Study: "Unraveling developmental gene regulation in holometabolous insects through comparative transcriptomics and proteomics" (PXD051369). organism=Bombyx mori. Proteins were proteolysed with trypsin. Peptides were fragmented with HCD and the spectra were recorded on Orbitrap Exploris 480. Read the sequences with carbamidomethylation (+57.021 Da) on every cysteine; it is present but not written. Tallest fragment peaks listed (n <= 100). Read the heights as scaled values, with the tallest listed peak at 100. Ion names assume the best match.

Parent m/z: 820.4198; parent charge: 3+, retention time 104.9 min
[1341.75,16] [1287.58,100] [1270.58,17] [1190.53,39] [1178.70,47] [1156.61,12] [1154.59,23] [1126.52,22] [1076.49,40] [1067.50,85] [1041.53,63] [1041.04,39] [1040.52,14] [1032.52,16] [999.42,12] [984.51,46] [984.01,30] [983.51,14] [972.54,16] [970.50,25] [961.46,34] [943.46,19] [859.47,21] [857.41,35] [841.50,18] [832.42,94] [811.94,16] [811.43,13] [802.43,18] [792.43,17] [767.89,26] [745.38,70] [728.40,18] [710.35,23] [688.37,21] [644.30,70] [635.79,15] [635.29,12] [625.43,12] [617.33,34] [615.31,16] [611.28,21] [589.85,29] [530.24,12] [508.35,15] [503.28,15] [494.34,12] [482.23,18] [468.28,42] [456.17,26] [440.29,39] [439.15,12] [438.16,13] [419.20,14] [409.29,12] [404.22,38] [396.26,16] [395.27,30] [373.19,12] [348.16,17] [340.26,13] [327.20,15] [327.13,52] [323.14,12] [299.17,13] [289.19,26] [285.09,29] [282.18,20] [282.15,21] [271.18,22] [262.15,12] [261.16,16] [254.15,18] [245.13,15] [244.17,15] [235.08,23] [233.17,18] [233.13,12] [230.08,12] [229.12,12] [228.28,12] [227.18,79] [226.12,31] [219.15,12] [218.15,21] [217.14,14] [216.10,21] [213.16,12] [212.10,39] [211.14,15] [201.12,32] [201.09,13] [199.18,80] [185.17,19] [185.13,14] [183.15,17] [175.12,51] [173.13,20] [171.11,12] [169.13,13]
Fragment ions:
199.18 → a2
201.12 → y2-NH3
216.10 → internal-SGA
218.15 → y2
227.18 → b2
271.18 → y3-H2O
289.19 → y3
327.13 → internal-PND
340.26 → b3
348.16 → internal-SM[Oxidation]L
404.22 → y4
409.29 → b4-H2O
419.20 → internal-SM[Oxidation]LA
456.17 → internal-EPND
503.28 → y5
508.35 → b5-H2O
530.24 → y11-NH3++
617.33 → y6
625.43 → b6
635.29 → y13-H2O++
635.79 → y13-NH3++
644.30 → y13++
688.37 → y7
745.38 → y8
832.42 → y9
841.50 → b8-H2O
943.46 → y10-H2O
961.46 → y10
1076.49 → y11
1190.53 → y12
1270.58 → y13-NH3
1287.58 → y13
Ranking:
1. ILLSVVSM[Oxidation]LAEPNDESGANVDAAK (firm)
Modifications: oxidation on M8; Theoretical neutral mass: 2458.2261 Da; Precursor mass error: +4.7 ppm; Intensity explained: 42%; Bonds covered: 15 of 23; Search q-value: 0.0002; Protein match: Ubiquitin-conjugating enzyme E2 G2 (A0A8R1WL70); Species: Bombyx mori; Precursor neutral mass: 2458.238 Da